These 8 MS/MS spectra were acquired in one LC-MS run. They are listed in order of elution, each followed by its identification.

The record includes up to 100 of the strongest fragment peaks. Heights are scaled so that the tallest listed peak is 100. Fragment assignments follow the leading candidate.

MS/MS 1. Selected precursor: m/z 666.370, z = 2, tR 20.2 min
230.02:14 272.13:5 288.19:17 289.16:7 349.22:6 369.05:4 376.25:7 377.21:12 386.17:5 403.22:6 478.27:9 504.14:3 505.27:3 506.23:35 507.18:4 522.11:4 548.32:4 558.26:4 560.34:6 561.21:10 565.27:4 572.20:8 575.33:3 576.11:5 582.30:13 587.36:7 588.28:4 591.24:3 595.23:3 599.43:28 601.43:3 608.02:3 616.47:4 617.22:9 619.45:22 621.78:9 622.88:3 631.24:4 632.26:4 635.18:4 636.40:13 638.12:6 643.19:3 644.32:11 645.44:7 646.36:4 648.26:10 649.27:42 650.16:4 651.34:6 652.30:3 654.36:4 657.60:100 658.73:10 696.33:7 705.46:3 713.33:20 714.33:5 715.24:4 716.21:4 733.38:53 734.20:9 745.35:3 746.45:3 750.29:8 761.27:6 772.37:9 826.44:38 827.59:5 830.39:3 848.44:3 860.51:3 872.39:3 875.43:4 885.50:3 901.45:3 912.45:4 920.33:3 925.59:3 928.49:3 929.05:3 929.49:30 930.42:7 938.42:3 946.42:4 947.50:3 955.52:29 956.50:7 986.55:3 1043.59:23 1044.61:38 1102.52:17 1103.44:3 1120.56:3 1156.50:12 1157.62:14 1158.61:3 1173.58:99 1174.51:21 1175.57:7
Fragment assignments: 657.60 [prec-H2O²⁺] | 733.38 [b4] | 826.44 [y7] | 506.23 [b2] | 929.49 [b6] | 955.52 [y8] | 599.43 [y5] | 1043.59 [b7] | 619.45 [b3] | 713.33 [y6] | 1157.62 [b8] | 582.30 [y5-NH3] | 377.21 [b1] | 734.20 [b4 M+1] | 478.27 [a2] | 696.33 [y6-NH3] | 956.50 [y8 M+1] | 930.42 [b6 M+1] | 289.16 [y2] | 403.22 [y3] | 349.22 [a1] | 827.59 [y7 M+1] | 386.17 [y3-NH3] | 272.13 [y2-NH3] | 714.33 [y6 M+1] | 912.45 [b6-NH3] | 507.18 [b2 M+1] | 830.39 [b5] | 938.42 [y8-NH3] | 601.43 [b3-H2O] | 1158.61 [b8 M+1]
Putative IDs:
1. [+229.1629]-FEINPVNNR [high]
Elemental formula: C56[13C]4H95N16[15N]O17 | Bonds covered: 8 of 8 | Order not shown by the fragments: none

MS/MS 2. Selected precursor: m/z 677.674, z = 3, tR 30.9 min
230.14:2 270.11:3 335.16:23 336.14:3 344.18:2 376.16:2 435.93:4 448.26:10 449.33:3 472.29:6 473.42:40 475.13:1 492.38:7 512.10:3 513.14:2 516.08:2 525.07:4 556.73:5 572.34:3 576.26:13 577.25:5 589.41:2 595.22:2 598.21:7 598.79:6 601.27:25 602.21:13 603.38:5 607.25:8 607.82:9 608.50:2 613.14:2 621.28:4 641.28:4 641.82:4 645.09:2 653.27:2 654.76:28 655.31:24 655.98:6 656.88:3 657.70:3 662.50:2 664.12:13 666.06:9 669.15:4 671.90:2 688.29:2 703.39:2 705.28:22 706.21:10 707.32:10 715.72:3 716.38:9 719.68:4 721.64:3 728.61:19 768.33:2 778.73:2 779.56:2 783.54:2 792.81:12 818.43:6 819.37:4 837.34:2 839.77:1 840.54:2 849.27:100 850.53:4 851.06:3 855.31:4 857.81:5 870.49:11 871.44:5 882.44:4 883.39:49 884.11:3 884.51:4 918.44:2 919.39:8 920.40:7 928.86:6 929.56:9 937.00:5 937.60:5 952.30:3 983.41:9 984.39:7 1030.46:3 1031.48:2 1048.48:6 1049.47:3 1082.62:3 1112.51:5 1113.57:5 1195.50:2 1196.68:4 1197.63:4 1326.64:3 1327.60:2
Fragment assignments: 849.27 [b14²⁺] | 473.42 [b3] | 654.76 [b11-H2O²⁺] | 601.27 [b4] | 335.16 [y2] | 705.28 [y5] | 728.61 [b12²⁺] | 664.12 [b11²⁺] | 576.26 [y4] | 602.21 [b4 M+1] | 792.81 [b13²⁺] | 870.49 [b7] | 706.21 [y5 M+1] | 448.26 [y3] | 983.41 [b8] | 607.25 [b10²⁺] | 919.39 [y7] | 492.38 [b8²⁺] | 984.39 [b8 M+1] | 1048.48 [y8] | 818.43 [y6] | 871.44 [b7 M+1] | 556.73 [b9²⁺] | 577.25 [y4 M+1] | 1112.51 [b9] | 819.37 [y6 M+1] | 1049.47 [y8 M+1] | 1326.64 [b11] | 1030.46 [y8-H2O] | 449.33 [y3 M+1] | 1327.60 [b11 M+1] | 688.29 [y5-NH3] | 1031.48 [y8-H2O M+1]
Putative IDs:
1. [+229.1629]-GEGQPGDIETLEQLC[+57.0215]R [high]
Elemental formula: C81[13C]4H140N23[15N]O31S | Bonds covered: 10 of 15 | Order not shown by the fragments: G1-G3, P5-D7, C15-R16

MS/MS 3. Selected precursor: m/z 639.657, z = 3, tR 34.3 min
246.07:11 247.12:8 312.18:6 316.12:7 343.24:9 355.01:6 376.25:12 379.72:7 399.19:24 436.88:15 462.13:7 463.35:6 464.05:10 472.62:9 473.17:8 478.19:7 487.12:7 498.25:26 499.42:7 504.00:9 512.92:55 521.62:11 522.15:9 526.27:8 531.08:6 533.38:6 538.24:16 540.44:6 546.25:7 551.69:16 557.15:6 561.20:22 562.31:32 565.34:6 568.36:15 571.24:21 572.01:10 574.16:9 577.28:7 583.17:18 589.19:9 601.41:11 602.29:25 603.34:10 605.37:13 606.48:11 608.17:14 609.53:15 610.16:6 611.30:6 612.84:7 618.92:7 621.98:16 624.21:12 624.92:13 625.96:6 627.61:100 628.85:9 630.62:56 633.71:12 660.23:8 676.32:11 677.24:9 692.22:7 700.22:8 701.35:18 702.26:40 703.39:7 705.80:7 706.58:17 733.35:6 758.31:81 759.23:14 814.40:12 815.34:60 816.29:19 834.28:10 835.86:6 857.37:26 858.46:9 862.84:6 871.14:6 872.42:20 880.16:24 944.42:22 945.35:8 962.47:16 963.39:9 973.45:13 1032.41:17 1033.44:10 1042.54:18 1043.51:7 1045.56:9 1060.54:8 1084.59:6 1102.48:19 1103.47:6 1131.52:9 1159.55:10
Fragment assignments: 758.31 [y6] | 815.34 [b5] | 702.26 [b4] | 498.25 [y4] | 857.37 [y7] | 399.19 [y3] | 944.42 [y8] | 872.42 [b6] | 816.29 [b5 M+1] | 1102.48 [y10] | 551.69 [y10²⁺] | 608.17 [y11²⁺] | 759.23 [y6 M+1] | 973.45 [b7] | 633.71 [prec-H2O³⁺] | 1159.55 [b9] | 858.46 [y7 M+1] | 472.62 [y8²⁺] | 1045.56 [y9] | 1060.54 [b8] | 945.35 [y8 M+1] | 703.39 [b4 M+1] | 499.42 [y4 M+1] | 487.12 [b7²⁺] | 478.19 [b7-H2O²⁺] | 379.72 [y6²⁺] | 862.84 [b14-H2O²⁺] | 1103.47 [y10 M+1] | 312.18 [y2]
Putative IDs:
1. [+229.1629]-DWNGLGTSVMEVSHR [high]
Elemental formula: C79[13C]4H130N23[15N]O26S | Bonds covered: 9 of 14 | Order not shown by the fragments: D1-G4, M10-E11, H14-R15

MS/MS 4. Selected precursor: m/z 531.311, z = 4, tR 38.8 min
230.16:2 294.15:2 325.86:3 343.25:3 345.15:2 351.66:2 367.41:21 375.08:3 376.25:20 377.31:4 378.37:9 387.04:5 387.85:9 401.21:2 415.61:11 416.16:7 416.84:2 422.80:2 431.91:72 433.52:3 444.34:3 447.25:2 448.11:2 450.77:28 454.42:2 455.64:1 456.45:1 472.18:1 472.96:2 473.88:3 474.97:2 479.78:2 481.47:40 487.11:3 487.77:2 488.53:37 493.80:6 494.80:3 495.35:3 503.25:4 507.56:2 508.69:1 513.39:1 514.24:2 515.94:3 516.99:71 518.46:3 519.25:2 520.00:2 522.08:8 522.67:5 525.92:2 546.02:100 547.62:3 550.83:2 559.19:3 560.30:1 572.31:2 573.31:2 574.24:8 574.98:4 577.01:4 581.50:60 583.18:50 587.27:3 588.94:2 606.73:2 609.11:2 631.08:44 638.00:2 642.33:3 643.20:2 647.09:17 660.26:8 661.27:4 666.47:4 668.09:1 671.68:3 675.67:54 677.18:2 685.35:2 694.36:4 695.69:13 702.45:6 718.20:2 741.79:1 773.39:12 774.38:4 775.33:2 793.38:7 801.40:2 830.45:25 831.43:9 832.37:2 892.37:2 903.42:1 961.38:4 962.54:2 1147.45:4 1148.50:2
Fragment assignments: 546.02 [y5²⁺] | 431.91 [y7³⁺ or y3²⁺] | 516.99 [b8²⁺] | 581.50 [y6²⁺] | 675.67 [y8²⁺] | 631.08 [b10²⁺] | 481.47 [b7²⁺] | 488.53 [y9³⁺ or y4²⁺] | 450.77 [y8³⁺] | 830.45 [b6] | 367.41 [y2²⁺] | 376.25 [y1] | 647.09 [y7²⁺] | 695.69 [b11²⁺] | 773.39 [b5] | 415.61 [b6²⁺] | 831.43 [b6 M+1] | 574.24 [b9²⁺] | 660.26 [b4] | 774.38 [b5 M+1] | 1147.45 [b9] | 961.38 [b7] | 377.31 [y1 M+1] | 661.27 [b4 M+1] | 642.33 [b4-H2O] | 444.34 [b2] | 559.19 [b3] | 1148.50 [b9 M+1] | 345.15 [b1] | 962.54 [b7 M+1] | 643.20 [b4-H2O M+1]
Putative IDs:
1. [+229.1629]-DVDTLGMADIEK[+229.1629]K[+229.1629] [high]
Elemental formula: C84[13C]12H163N18[15N]3O29S | Bonds covered: 12 of 12 | Order not shown by the fragments: none

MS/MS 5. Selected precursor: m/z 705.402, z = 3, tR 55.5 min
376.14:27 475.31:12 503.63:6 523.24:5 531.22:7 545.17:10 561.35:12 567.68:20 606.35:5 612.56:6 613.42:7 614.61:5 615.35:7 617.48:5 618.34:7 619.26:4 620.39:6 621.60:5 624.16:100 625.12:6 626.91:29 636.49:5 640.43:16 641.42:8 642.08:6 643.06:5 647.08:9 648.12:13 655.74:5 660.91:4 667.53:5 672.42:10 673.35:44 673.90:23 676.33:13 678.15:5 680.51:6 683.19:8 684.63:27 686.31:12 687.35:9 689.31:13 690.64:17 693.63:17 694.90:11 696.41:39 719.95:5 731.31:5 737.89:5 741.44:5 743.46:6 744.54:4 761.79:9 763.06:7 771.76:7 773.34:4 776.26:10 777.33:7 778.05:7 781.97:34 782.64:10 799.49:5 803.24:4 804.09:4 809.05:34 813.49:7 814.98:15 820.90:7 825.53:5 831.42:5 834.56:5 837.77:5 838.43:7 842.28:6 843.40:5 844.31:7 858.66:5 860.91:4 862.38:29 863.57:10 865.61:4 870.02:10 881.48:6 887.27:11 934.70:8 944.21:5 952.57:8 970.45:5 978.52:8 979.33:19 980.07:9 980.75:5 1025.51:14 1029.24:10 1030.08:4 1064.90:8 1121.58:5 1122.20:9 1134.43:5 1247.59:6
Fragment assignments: 862.38 [y5] | 626.91 [b9²⁺] | 376.14 [y1] | 640.43 [b4] | 1025.51 [y6] | 689.31 [y9²⁺] | 676.33 [y4] | 561.35 [y3] | 545.17 [b8²⁺] | 863.57 [y5 M+1] | 870.02 [b13²⁺] | 952.57 [b7] | 641.42 [b4 M+1] | 737.89 [y10²⁺] | 719.95 [b10²⁺]
Putative IDs:
1. [+229.1629]-LVVVPNTHYWDNAK[+229.1629] [high]
Elemental formula: C93[13C]8H154N22[15N]2O25 | Bonds covered: 8 of 13 | Order not shown by the fragments: L1-V4, N6-T7, N12-A13

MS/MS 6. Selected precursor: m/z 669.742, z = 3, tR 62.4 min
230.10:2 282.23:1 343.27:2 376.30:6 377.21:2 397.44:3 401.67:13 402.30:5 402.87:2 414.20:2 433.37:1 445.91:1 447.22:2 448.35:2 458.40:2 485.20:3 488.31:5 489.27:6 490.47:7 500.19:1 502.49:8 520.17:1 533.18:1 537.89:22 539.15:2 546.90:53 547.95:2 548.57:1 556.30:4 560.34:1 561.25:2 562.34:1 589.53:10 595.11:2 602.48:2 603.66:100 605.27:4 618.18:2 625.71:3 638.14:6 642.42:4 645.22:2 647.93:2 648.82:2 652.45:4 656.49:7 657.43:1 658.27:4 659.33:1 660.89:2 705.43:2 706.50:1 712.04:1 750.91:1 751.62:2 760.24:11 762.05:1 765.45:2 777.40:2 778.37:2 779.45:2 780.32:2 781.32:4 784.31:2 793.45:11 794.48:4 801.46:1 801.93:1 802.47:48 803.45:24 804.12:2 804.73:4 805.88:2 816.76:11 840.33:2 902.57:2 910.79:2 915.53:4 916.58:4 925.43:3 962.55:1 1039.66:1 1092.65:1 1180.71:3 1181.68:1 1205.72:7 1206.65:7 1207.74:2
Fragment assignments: 603.66 [b10²⁺] | 546.90 [b9²⁺] | 802.47 [y5] | 803.45 [y5 M+1] | 537.89 [b9-H2O²⁺] | 401.67 [y5²⁺] | 816.76 [b14²⁺] | 760.24 [b13²⁺] | 490.47 [b8²⁺] | 1205.72 [b10] | 376.30 [y1] | 489.27 [y2] | 915.53 [y6] | 377.21 [y1 M+1]
Putative IDs:
1. [+229.1629]-GHIAGSINLLPSEIK[+229.1629] [high]
Elemental formula: C85[13C]8H157N21[15N]2O25 | Bonds covered: 5 of 14 | Order not shown by the fragments: G1-N8, P11-E13

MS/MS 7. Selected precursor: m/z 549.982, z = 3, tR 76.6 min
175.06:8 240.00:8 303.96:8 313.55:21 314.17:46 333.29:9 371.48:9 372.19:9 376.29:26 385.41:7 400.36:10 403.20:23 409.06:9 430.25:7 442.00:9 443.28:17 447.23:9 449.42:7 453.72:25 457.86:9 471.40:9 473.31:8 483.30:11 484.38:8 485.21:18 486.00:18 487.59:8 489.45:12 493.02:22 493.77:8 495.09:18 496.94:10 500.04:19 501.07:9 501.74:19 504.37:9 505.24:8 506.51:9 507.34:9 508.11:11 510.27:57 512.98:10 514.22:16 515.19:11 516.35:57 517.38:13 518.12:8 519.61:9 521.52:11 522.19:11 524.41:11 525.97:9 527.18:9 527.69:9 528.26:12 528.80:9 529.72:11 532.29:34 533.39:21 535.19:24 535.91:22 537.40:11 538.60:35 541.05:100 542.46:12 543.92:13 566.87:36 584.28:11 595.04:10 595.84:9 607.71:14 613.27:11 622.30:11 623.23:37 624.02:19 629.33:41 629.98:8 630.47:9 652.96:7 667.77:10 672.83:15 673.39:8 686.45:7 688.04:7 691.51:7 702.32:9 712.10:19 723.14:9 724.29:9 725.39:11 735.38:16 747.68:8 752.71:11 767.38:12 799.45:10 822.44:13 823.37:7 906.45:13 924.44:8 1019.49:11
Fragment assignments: 516.35 [y4] | 510.27 [b8²⁺] | 629.33 [y5] | 623.23 [b10²⁺] | 566.87 [b9²⁺] | 453.72 [b7²⁺] | 403.20 [y3] | 735.38 [b5] | 517.38 [y4 M+1] | 906.45 [b7] | 622.30 [b4] | 1019.49 [b8] | 400.36 [y7²⁺] | 799.45 [y7] | 507.34 [b3] | 303.96 [y2] | 175.06 [y1] | 652.96 [y11²⁺]
Putative IDs:
1. [+229.1629]-GGYDINGLILVER [high]
Elemental formula: C71[13C]4H123N18[15N]O22 | Bonds covered: 11 of 12 | Order not shown by the fragments: G1-G2

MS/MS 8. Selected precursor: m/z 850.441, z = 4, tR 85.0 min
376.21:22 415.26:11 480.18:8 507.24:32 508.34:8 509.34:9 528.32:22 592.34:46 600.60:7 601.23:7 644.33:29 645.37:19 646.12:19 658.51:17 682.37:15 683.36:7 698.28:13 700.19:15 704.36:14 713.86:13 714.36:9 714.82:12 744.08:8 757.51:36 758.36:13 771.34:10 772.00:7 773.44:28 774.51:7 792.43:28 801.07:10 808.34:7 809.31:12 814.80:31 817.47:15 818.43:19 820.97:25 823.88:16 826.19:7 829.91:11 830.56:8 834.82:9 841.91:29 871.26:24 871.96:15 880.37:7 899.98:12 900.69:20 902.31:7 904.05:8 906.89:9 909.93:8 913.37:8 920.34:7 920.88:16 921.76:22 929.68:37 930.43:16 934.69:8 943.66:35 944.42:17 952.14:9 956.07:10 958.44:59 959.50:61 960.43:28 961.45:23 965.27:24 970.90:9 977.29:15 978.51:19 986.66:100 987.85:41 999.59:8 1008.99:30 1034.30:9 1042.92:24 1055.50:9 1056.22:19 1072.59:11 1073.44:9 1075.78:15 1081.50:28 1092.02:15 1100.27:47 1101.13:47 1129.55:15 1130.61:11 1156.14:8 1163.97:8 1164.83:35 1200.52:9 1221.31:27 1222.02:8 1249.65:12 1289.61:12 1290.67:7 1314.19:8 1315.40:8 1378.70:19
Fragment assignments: 959.50 [y6] | 958.44 [b7] | 1100.27 [b19²⁺] | 929.68 [b16²⁺] | 757.51 [b12²⁺ or y18³⁺] | 943.66 [y15²⁺] | 507.24 [y2] | 814.80 [y20³⁺] | 644.33 [y3] | 960.43 [y6 M+1] | 773.44 [y4] | 528.32 [b3] | 376.21 [y1] | 658.51 [y9²⁺ or y16³⁺] | 682.37 [b5] | 1129.55 [b9] | 713.86 [b11²⁺] | 1289.61 [b10] | 899.98 [y14²⁺] | 1072.59 [y7] | 415.26 [b2] | 1130.61 [b9 M+1] | 801.07 [b13²⁺] | 1073.44 [y7 M+1] | 1200.52 [y8] | 1055.50 [y17²⁺ or y7-NH3] | 508.34 [y2 M+1] | 934.69 [y15-H2O²⁺] | 480.18 [y6²⁺] | 1163.97 [b20²⁺] | 1290.67 [b10 M+1] | 880.37 [b15²⁺] | 920.34 [b16-H2O²⁺] | 683.36 [b5 M+1] | 774.51 [y4 M+1] | 902.31 [y5]
Putative IDs:
1. [+229.1629]-ANLPGYLGNC[+57.0215]HSSGTVILDQLGEEHMK[+229.1629] [high]
Elemental formula: C141[13C]8H238N38[15N]2O46S2 | Bonds covered: 19 of 26 | Order not shown by the fragments: A1-N2, P4-G5, Y6-L7, G8-N9, G14-T15, I17-D19

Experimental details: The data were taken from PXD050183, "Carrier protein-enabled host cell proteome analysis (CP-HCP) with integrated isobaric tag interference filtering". Taxonomy: Escherichia coli. The sample: strain: DH5-alpha; material: cell lysate digest; medium: LB broth. The proteins were cleaved with trypsin. Instrument: Orbitrap Fusion, CID. Fragments were measured at unit resolution, so match them within 0.5 m/z.